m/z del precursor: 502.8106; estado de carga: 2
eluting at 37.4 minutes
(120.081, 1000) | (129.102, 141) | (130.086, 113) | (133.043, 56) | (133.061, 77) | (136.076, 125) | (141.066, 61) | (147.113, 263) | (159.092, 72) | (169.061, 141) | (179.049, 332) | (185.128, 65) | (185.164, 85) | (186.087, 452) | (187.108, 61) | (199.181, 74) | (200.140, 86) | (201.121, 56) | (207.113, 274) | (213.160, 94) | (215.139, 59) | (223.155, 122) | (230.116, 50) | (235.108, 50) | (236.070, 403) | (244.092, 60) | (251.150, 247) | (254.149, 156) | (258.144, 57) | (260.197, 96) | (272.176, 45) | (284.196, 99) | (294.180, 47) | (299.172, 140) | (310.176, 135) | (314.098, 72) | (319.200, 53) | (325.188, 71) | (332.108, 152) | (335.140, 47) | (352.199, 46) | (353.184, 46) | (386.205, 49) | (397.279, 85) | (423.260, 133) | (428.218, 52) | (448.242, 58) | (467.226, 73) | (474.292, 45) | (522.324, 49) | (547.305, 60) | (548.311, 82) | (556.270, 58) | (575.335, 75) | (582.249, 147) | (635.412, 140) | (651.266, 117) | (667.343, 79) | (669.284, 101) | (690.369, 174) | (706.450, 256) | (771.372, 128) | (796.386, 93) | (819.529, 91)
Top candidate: ANIALVLYK
Reliability: 0.99
Could also be: n/a
PTMs: none | Chemical formula: C48H81N11O12 | Precursor error: +0.0 ppm | Intensity explained: 31% | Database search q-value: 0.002 | From protein: Large ribosomal subunit protein uL2 (rplB, P60424) | Taxon: Escherichia coli | Observed mass: 1003.607 Da | Order not shown by the fragments: A1-N2
Peak annotations:
129.10 y1-H2O+
130.09 y1-NH3+
136.08 imm. Y
147.11 y1+
169.06 b2-NH3+
186.09 b2+
284.20 int ALV
299.17 b3+
310.18 y2+
352.20 b4-H2O+
353.18 b4-NH3+
397.28 int IALV
423.26 y3+
522.32 y4+
635.41 y5+
706.45 y6+
819.53 y7+

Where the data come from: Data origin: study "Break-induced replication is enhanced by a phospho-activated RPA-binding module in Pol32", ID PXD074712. The study covers Escherichia coli and Saccharomyces cerevisiae. Recorded for this sample: material: recombinant Trx-Pol32 RBM (aa 248-264) fusion protein expressed in E. coli; treatment: in vitro kinase reaction with TAP-tagged Rim11. Proteins were subjected to digestion with trypsin. Recorded with HCD fragmentation (instrument: Orbitrap Exploris 480).